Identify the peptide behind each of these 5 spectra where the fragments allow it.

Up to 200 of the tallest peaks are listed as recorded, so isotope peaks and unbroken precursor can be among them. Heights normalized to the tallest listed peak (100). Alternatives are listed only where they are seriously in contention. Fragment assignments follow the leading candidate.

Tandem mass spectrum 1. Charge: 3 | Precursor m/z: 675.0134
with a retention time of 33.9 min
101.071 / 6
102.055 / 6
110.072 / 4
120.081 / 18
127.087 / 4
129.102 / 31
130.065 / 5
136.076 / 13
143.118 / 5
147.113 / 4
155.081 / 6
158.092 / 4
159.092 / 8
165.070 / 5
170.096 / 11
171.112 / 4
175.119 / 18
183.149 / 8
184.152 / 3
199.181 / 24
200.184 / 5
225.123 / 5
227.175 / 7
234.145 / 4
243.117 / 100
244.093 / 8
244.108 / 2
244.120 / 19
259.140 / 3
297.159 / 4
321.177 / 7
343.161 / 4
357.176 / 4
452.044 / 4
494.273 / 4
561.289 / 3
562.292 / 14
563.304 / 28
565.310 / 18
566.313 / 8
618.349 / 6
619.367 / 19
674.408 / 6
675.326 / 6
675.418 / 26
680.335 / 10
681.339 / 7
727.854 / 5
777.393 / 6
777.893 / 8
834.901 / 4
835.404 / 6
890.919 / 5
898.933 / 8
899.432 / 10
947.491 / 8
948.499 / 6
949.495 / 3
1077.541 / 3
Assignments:
101.071  Imm-Q
120.081  Imm-F
158.092  y1-NH3
159.092  Imm-W
175.119  y1
199.181  a2
200.184  a2 isotope
227.175  b2
259.140  y2-NH3
343.161  int(QDV)
357.176  int(IQD)
494.273  y4
565.310  y5
566.313  y5 isotope
680.335  y6
681.339  y6 isotope
727.854  y13++
777.393  y14++
777.893  y14++ isotope
834.901  y15++
835.404  y15++ isotope
898.933  y16++
899.432  y16++ isotope
947.491  y9
948.499  y9 isotope
949.495  y9 2nd isotope
Peptide matches:
  LIQDVWGIEGPIDAAFTR and a sodium ion in place of a proton (+21.982 Da), position not fixed by the fragments, highly likely, 90%
Source protein: Vitronectin (VTN, F6V881)

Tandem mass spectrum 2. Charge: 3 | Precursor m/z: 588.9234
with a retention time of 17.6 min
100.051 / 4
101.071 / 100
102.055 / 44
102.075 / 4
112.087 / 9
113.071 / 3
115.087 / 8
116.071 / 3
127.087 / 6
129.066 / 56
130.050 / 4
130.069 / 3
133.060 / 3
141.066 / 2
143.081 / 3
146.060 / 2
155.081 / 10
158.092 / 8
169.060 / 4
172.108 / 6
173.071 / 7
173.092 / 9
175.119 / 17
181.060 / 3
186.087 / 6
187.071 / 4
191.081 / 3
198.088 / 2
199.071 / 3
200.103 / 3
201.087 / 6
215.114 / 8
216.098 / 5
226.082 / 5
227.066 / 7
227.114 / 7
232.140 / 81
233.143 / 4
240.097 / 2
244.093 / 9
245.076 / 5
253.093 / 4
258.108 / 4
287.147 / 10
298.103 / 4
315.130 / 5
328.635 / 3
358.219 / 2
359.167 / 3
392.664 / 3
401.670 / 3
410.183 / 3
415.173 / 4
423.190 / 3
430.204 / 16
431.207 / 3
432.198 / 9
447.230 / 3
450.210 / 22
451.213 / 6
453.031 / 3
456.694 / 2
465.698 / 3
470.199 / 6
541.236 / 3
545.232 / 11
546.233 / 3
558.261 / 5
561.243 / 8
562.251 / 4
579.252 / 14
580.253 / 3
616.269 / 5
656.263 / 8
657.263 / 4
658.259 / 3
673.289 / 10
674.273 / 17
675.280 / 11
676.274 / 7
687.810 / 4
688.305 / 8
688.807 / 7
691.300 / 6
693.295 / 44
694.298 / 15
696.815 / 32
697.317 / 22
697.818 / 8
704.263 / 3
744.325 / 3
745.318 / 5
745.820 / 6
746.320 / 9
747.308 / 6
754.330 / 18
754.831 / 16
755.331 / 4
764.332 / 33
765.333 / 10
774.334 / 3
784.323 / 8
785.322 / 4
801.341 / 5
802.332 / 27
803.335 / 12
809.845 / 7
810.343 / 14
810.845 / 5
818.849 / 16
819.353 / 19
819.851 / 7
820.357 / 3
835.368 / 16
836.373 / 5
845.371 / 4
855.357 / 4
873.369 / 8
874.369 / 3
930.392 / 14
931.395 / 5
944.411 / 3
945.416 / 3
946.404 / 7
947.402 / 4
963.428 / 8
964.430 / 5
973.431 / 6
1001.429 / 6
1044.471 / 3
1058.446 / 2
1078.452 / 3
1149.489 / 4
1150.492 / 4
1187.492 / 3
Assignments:
101.071  a2
102.055  Imm-E
102.075  a2 isotope
112.087  Imm-R-NH3
115.087  int(AA-CO)
129.066  b2
130.069  b2 isotope
143.081  int(AA)
158.092  y1-NH3
172.108  int(QA-CO)
173.092  int(AE-CO)
175.119  y1
186.087  int(AN)
187.071  int(AD)
200.103  int(QA)
201.087  int(AE)
215.114  y2-NH3
216.098  int(DQ-CO)
227.066  int(ED-H2O)
232.140  y2
233.143  y2 isotope
240.097  b3-H2O
244.093  int(DQ)
245.076  int(ED)
258.108  b3
315.130  int(ADQ)
359.167  int(DSR)
392.664  b8-H2O++
401.670  b8++
430.204  int(DSRA)
431.207  int(DSRA) isotope
432.198  y3-H2O
450.210  y3
451.213  y3 isotope
456.694  b9-H2O++
465.698  b9++
546.233  y14+++
561.243  y4-H2O
562.251  y4-H2O isotope
579.252  y4
580.253  y4 isotope
616.269  b6
676.274  y5-NH3
687.810  y12-H2O++
688.305  y12-NH3++
688.807  y12-NH3++ isotope
693.295  y5
694.298  y5 isotope
696.815  y12++
697.317  y12++ isotope
697.818  y12++ 2nd isotope
745.318  y13-H2O++
745.820  y13-NH3++
746.320  y6-H2O
747.308  y6-NH3
754.330  y13++
754.831  y13++ isotope
755.331  y13++ 2nd isotope
764.332  y6
765.333  y6 isotope
774.334  a8
784.323  b8-H2O
785.322  b8-H2O isotope
802.332  b8
803.335  b8 isotope
809.845  y14-H2O++
810.343  y14-NH3++
810.845  y14-NH3++ isotope
818.849  y14++
819.353  y14++ isotope
819.851  y14++ 2nd isotope
820.357  y14++ 3rd isotope
835.368  y7
836.373  y7 isotope
845.371  y15-H2O++
930.392  b9
931.395  b9 isotope
946.404  y8-NH3
947.402  y8-NH3 isotope
963.428  y8
964.430  y8 isotope
973.431  a10
1001.429  b10
1078.452  y9
1149.489  y10
1150.492  y10 isotope
Peptide matches:
  GAEDSRADQAANEW(diox)GR, highly likely, 90%
Modifications: dioxidation on W14; Monoisotopic mass: 1763.7459 Da

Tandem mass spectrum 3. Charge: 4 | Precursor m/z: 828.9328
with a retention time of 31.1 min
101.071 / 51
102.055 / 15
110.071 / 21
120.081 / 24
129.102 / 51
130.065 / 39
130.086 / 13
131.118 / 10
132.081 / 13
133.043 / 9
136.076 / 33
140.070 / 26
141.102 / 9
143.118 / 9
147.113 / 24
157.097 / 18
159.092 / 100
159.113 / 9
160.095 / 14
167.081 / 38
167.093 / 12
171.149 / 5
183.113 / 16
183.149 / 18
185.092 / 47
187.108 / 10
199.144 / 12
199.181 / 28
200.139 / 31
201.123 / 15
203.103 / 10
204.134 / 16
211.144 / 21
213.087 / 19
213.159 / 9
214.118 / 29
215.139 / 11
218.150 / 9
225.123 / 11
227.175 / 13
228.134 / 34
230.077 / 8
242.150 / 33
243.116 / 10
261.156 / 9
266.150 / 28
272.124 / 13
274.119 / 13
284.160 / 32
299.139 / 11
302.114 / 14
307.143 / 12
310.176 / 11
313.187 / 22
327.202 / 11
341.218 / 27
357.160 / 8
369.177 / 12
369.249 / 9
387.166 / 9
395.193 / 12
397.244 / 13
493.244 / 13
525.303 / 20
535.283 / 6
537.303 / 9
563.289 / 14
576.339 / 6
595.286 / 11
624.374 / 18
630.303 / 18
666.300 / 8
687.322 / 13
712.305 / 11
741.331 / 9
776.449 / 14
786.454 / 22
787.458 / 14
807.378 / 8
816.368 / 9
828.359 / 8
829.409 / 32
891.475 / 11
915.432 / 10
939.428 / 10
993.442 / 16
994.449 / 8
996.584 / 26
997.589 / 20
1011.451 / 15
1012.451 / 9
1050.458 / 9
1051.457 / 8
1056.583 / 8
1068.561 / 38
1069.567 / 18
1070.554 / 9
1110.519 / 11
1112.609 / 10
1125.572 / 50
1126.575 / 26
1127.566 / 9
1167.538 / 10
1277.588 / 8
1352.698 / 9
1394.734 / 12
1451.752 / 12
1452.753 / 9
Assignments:
101.071  Imm-Q
102.055  a1
110.071  Imm-H
129.102  y1-H2O
130.086  y1-NH3
133.043  Imm-C(cam)
147.113  y1
159.092  Imm-W
160.095  Imm-W isotope
203.103  a2
213.087  b2-H2O
266.150  int(PSV-H2O)
284.160  int(PSV)
307.143  y2
313.187  int(VVN)
327.202  int(QVV)
341.218  int(VLQ)
397.244  int(PSVL)
493.244  y4
525.303  int(PSVLQ)
563.289  y9++
624.374  int(PSVLQV)
687.322  y5
712.305  b6
807.378  b7-H2O
816.368  y6
915.432  y7
993.442  b9-H2O
994.449  b9-H2O isotope
1011.451  b9
1012.451  b9 isotope
1110.519  b10
1125.572  y9
1126.575  y9 isotope
1352.698  y11
1451.752  y12
1452.753  y12 isotope
Peptide matches:
  ETWTGHIGEVQPSVLQVVNLPIVEH(cam)SVC(cam)K, less likely, 30%
  ETWTGHIGEVQPSVLQVVNLPIVE(cam)HSVC(cam)K, less likely, 5%
  something else, more likely than not, 65%
Positional isomers that this scan does not fully resolve.

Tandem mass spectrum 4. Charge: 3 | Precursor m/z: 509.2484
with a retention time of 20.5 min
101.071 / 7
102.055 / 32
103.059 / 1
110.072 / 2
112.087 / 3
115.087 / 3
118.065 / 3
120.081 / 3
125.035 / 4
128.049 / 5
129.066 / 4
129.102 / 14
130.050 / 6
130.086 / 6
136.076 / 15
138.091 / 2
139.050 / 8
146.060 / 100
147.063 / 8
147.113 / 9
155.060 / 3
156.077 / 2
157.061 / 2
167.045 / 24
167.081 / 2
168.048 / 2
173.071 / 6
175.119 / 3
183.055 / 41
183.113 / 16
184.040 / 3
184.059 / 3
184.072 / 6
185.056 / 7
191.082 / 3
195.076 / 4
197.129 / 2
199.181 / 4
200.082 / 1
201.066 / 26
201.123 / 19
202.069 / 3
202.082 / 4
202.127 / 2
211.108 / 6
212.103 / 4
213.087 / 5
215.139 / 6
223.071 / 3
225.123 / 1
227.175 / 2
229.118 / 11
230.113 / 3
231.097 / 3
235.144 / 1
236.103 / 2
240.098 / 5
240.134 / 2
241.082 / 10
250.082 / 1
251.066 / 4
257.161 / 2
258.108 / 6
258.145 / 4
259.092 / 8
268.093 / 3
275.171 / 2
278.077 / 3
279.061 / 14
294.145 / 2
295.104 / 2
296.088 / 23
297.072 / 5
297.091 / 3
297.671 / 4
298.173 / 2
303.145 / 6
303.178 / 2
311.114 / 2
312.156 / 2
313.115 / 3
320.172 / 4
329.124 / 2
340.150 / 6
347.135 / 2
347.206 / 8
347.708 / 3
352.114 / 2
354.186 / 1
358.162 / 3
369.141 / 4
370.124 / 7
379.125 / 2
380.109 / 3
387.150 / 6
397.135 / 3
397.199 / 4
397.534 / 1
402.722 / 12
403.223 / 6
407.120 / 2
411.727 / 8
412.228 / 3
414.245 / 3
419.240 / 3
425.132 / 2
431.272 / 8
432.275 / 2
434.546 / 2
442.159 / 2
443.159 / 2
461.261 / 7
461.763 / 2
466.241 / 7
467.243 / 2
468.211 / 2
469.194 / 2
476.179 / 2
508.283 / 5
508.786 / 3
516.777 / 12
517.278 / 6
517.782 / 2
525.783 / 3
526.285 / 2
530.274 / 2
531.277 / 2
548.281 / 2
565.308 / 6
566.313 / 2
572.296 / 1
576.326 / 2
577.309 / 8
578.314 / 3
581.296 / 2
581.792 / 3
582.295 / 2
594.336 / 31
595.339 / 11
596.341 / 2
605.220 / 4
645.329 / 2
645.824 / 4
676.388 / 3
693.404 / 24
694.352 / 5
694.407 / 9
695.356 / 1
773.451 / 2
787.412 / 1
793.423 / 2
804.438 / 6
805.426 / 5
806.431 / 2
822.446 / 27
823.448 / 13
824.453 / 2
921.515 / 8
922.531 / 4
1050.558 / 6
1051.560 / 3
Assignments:
101.071  Imm-Q
102.055  Imm-E
103.059  Imm-E isotope
112.087  Imm-R-NH3
129.102  y1-H2O
130.086  y1-NH3
136.076  Imm-Y
138.091  y2++
147.113  y1
191.082  a1
257.161  y2-H2O
258.145  y2-NH3
275.171  y2
297.671  y4++
298.173  y4++ isotope
329.124  b2-H2O
340.150  int(EEV-H2O)
347.135  b2
347.206  y5++
347.708  y5++ isotope
358.162  int(EEV)
369.141  int(QEE-H2O)
387.150  int(QEE)
402.722  y6-H2O++
403.223  y6-H2O++ isotope
411.727  y6++
412.228  y6++ isotope
414.245  y3-NH3
419.240  int(VYR)
431.272  y3
432.275  y3 isotope
461.261  y7++
461.763  y7++ isotope
476.179  b3
516.777  y8-H2O++
517.278  y8-H2O++ isotope
517.782  y8-H2O++ 2nd isotope
525.783  y8++
526.285  y8++ isotope
548.281  int(EVYR)
576.326  y4-H2O
577.309  y4-NH3
578.314  y4-NH3 isotope
581.296  y9-H2O++
581.792  y9-NH3++
582.295  y9-NH3++ isotope
594.336  y4
595.339  y4 isotope
596.341  y4 2nd isotope
605.220  b4
645.329  y10-H2O++
645.824  y10-NH3++
693.404  y5
694.407  y5 isotope
804.438  y6-H2O
805.426  y6-NH3
806.431  y6-NH3 isotope
822.446  y6
823.448  y6 isotope
824.453  y6 2nd isotope
921.515  y7
1050.558  y8
1051.560  y8 isotope
Peptide matches:
  W(diox)QEEVEVYRQK, highly likely, 85%
  something else, less likely, 15%
Modifications: dioxidation on W1; Monoisotopic mass: 1524.7209 Da; Source protein: Apolipoprotein A-I (APOA1, A0A9L0RR06)

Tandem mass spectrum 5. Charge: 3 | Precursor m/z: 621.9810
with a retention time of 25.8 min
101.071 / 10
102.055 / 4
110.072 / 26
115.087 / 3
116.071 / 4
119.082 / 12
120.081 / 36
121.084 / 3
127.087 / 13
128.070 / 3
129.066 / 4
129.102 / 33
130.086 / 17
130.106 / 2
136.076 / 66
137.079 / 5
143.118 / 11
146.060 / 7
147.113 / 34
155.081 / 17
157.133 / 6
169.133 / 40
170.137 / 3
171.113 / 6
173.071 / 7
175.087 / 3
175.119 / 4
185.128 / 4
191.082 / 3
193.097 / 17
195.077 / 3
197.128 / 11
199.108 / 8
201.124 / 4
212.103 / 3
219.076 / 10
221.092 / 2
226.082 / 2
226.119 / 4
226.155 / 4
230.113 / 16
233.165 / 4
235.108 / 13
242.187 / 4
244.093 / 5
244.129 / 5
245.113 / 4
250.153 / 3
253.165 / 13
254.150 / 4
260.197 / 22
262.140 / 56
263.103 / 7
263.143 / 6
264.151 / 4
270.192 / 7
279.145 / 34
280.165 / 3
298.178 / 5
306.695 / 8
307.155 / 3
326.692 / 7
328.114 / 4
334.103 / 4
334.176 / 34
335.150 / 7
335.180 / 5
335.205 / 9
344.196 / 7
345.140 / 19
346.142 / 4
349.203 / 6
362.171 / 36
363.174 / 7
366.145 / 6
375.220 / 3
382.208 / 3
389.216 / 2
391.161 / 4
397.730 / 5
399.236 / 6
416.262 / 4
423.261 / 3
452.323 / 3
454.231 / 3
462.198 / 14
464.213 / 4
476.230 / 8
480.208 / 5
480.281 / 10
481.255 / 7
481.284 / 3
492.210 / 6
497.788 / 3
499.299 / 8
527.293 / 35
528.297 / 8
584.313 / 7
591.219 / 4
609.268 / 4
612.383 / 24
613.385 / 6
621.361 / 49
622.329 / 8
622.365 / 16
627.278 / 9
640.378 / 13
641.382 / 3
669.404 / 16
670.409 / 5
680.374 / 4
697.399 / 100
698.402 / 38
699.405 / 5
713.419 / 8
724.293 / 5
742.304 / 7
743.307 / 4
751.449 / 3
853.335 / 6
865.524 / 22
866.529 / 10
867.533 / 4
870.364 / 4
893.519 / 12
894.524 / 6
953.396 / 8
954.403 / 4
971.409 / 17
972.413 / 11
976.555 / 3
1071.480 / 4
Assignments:
101.071  Imm-Q
102.055  Imm-E
120.081  Imm-F
121.084  Imm-F isotope
127.087  b2-NH3++
129.102  y1-H2O
130.086  y1-NH3
130.106  y1-H2O isotope
147.113  y1
244.129  y2-H2O
245.113  y2-NH3
253.165  b2-NH3
254.150  int(GPV)
262.140  y2
263.143  y2 isotope
264.151  b4++
270.192  b2
280.165  int(PVT-H2O)
298.178  int(PVT)
345.140  int(TQD)
346.142  int(TQD) isotope
349.203  b6++
382.208  b3-NH3
389.216  b7-NH3++
391.161  int(QDF)
397.730  b7++
399.236  b3
462.198  y3-H2O
480.208  y3
492.210  int(TQDF)
497.788  b9++
499.299  a4
527.293  b4
528.297  b4 isotope
609.268  y4-H2O
612.383  a5
613.385  a5 isotope
627.278  y4
640.378  b5
641.382  b5 isotope
669.404  a6
670.409  a6 isotope
680.374  b6-NH3
697.399  b6
698.402  b6 isotope
699.405  b6 2nd isotope
724.293  y5-H2O
742.304  y5
743.307  y5 isotope
853.335  y6-NH3
865.524  a8
866.529  a8 isotope
867.533  a8 2nd isotope
870.364  y6
893.519  b8
894.524  b8 isotope
953.396  y7-H2O
954.403  y7-H2O isotope
971.409  y7
972.413  y7 isotope
976.555  b9-H2O
Peptide matches:
  LREQLGPVTQDFW(diox)DK, highly likely, 90%
Modifications: dioxidation on W13; Monoisotopic mass: 1862.9163 Da; Source protein: Apolipoprotein A-I (APOA1, A0A9L0RR06)

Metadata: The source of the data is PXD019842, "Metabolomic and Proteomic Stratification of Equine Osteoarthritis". The sample analysed here came from Equus caballus. Synovial fluid from horses with varying osteoarthritis severity was analysed by label-free proteomics, both native and after ProteoMiner depletion. The study aims to find protein markers that stratify osteoarthritis severity. The peptides result from digestion with trypsin. Instrument used: Q Exactive.